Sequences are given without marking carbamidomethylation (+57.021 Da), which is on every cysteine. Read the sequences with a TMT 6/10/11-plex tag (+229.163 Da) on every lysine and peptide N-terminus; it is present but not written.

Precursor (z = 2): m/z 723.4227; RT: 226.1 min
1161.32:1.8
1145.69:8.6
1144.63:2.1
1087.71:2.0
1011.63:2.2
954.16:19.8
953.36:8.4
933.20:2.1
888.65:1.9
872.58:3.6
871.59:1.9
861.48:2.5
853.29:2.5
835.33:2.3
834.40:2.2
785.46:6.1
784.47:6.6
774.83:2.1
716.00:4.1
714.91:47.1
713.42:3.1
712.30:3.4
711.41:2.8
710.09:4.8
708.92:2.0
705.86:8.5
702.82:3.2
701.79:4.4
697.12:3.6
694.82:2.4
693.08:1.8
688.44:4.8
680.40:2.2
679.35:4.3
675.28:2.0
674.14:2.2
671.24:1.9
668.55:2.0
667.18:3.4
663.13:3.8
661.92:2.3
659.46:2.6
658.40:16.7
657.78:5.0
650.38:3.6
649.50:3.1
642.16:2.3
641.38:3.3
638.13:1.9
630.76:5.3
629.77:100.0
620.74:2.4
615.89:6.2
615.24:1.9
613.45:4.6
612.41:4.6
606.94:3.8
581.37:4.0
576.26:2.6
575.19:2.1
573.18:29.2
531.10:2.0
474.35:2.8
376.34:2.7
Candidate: VALVTASTDGIGL 0.99
Modifications: only the fixed ones
Formula: C61[13C]4H113N14[15N]O21
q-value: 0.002
Taxon: Rattus norvegicus
Neutral mass: 1444.831 Da
Termini: one end was not made by the enzyme
Stretches of unproven order: V1-V4, T5-A6, I11-L13
Fragment annotation: 474.35 y(5); 575.19 y(6); 612.41 b(4); 714.91 p-18(2+); 784.47 b(6); 834.40 y(9); 871.59 b(7); 1087.71 b(9); 1144.63 b(10)

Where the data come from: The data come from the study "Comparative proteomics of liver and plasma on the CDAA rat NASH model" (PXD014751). This one is from Rattus norvegicus. Recorded for this sample: strain: Han Wistar (RjHan:WI); time: 12 weeks on diet; diet: CDAA and CSAA animals mixed in one TMT plex. For digestion, trypsin was used. Acquisition: CID on Orbitrap Fusion Lumos. Expect fragment mass errors of up to 0.5 m/z.